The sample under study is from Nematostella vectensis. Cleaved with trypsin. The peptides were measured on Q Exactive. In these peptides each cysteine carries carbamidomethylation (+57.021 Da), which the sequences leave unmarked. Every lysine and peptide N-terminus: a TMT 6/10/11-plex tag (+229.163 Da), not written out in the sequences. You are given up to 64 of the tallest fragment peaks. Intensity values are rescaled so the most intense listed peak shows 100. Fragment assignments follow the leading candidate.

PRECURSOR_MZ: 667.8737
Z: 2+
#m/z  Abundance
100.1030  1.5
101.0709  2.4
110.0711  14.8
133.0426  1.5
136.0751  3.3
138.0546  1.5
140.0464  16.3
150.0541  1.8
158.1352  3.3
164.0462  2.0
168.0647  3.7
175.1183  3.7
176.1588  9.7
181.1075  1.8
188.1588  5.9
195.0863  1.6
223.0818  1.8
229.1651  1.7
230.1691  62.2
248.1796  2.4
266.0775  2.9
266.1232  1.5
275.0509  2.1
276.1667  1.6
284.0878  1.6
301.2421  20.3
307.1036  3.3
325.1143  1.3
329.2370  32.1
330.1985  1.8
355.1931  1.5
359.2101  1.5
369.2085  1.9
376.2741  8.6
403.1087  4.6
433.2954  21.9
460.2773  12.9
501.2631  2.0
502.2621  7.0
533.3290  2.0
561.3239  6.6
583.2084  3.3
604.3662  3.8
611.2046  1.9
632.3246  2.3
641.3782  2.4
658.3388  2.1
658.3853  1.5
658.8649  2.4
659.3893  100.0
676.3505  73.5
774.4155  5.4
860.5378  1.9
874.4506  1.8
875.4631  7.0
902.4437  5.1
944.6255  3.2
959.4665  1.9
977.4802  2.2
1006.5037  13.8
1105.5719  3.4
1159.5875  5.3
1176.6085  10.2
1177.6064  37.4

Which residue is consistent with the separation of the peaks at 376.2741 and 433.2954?
gap=57.0213; residue=glycine (G); residue mass=57.0215

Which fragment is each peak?
mz,ion
376.27,y1 +K
433.30,y2 +G
659.39,y4 +PE
330.20,y4 2+
774.42,y5 +D
875.46,y6 +T
1006.50,y7 +M
329.24,b1 +V
460.28,b2 +M
561.32,b3 +T
676.35,b4 +D
902.44,b6 +PE
959.47,b7 +G
641.38,y4-H2O
658.34,b4-H2O
301.24,a1
533.33,a3
874.45,a6
658.86,precursor-H2O 2+
230.17,whole tag

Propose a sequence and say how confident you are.
VMTDPEGK [99%]

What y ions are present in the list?
y1, y2, y4, y5, y6 and y7.

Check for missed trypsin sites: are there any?
None were missed.